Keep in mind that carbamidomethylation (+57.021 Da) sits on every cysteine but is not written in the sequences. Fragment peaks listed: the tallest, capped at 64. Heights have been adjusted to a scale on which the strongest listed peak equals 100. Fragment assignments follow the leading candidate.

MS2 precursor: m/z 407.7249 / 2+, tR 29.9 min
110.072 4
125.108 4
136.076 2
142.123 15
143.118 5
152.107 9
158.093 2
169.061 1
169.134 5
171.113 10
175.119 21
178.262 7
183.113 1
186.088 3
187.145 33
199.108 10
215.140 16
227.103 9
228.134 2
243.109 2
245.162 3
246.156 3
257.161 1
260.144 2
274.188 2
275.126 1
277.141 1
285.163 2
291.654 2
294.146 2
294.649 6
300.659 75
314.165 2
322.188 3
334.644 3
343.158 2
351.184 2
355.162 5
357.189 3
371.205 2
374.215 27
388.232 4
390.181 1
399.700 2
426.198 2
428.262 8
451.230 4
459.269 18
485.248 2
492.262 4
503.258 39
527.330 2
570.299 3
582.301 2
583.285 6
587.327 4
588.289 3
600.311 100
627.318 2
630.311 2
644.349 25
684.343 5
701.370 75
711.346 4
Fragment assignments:
175.119  y1
246.156  y2
374.215  y3
503.258  y4
600.311  y5
300.659  y5(2+)
351.184  y6(2+)
215.140  b2
158.093  y1-17
357.189  y3-17
485.248  y4-18
582.301  y5-18
583.285  y5-17
291.654  y5-18(2+)
187.145  a2
171.113  TP-28 internal
199.108  TP internal
227.103  PE internal
355.162  PEQ internal
426.198  PEQA internal
Sequence: LTPEQAR
Confidence: high, 99%
Calculated mass: 813.4345 Da
Mass error: +1.0 ppm
Explained intensity: 59%
Bonds covered: 6 of 6
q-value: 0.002
Source protein: Parvulin-like PPIase (ppiD1, Q2K881)
Residues: 91-97
Protein's organism: Rhizobium etli
Stretches of unproven order: none

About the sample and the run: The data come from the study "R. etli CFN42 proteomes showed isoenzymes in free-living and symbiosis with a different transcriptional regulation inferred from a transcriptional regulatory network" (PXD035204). The sample was sourced from Rhizobium etli CFN 42. Sample conditions: strain: CFN42; material: free-living cells; setting: free-living culture; time: 6 h growth; medium: minimal medium with ammonium chloride and succinate. Digestion of the proteins employed trypsin. Instrument = LTQ; fragmentation = HCD.